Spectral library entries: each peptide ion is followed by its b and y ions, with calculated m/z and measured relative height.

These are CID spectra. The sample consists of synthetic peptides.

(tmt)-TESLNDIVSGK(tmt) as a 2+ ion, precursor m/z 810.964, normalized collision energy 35
(889.446 | 100) <b6>
(732.482 | 81) <y5>
(520.329 | 42) <y3>
(1101.599 | 31) <b8>
(619.398 | 29) <y4>
(961.552 | 27) <y7>
(1002.531 | 24) <b7>
(460.260 | 22) <b2>
(1161.668 | 22) <y9>
(547.292 | 17) <b3>
(433.297 | 16) <y2>
(774.419 | 14) <b5>
(847.509 | 14) <y6>
(660.377 | 12) <b4>
(376.276 | 10) <y1>
(1074.636 | 9) <y8>
(1290.710 | 9) <y10>
(331.218 | 7) <b1>
(1188.631 | 7) <b9>
(645.859 | 3) <y10++>
(537.821 | 2) <y8++>
(1245.652 | 2) <b10>

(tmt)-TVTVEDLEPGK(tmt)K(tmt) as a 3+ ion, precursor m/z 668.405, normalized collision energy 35
(444.308 | 100) <y4++>
(565.371 | 49) <y6++>
(874.472 | 41) <b6>
(887.608 | 34) <y4>
(1116.599 | 24) <b8>
(787.464 | 11) <y10++>
(376.276 | 10) <y1>
(622.884 | 9) <y7++>
(836.998 | 9) <y11++>
(630.402 | 8) <b4>
(759.445 | 6) <b5>
(987.556 | 6) <b7>
(430.286 | 5) <b2>
(687.406 | 5) <y8++>
(331.218 | 4) <b1>
(508.829 | 4) <y5++>
(531.334 | 4) <b3>
(733.534 | 4) <y2>
(736.940 | 4) <y9++>
(814.469 | 4) <b11++>
(367.270 | 2) <y2++>
(790.555 | 2) <y3>
(395.781 | 1) <y3++>
(1016.650 | 1) <y5>

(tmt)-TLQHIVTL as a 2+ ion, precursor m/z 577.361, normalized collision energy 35
(411.755 | 100) <b5++>
(355.713 | 60) <y6++>
(461.290 | 47) <b6++>
(511.813 | 36) <b7++>
(709.419 | 20) <b4>
(822.503 | 18) <b5>
(710.420 | 6) <y6>
(823.504 | 6) <y7>
(233.150 | 5) <y2>
(444.302 | 5) <b2>
(572.361 | 4) <b3>
(921.572 | 3) <b6>
(332.218 | 2) <y3>
(445.302 | 1) <y4>

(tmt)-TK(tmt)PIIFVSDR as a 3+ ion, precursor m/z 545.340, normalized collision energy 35
(730.450 | 100) <b9++>
(506.352 | 51) <b5++>
(579.886 | 37) <b6++>
(629.420 | 36) <b7++>
(344.742 | 34) <b2++>
(331.218 | 27) <b1>
(449.810 | 24) <b4++>
(175.119 | 18) <y1>
(946.536 | 18) <y8>
(652.400 | 17) <y9++>
(623.315 | 13) <y5>
(736.399 | 10) <y6>
(672.936 | 8) <b8++>
(476.246 | 5) <y4>
(688.476 | 3) <b2>
(377.178 | 2) <y3>
(393.268 | 2) <b3++>
(1011.697 | 2) <b5>
(1303.794 | 2) <y9>
(290.146 | 1) <y2>
(898.613 | 1) <b4>

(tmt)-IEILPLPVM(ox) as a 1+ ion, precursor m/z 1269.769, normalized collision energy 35
(698.465 | 100) <b4>
(908.602 | 100) <b6>
(1104.723 | 45) <b8>
(585.381 | 35) <b3>
(472.297 | 24) <b2>
(795.518 | 16) <b5>
(572.311 | 11) <y5>
(685.395 | 4) <y6>
(362.174 | 2) <y3>
(1005.655 | 2) <b7>
(927.522 | 1) <y8>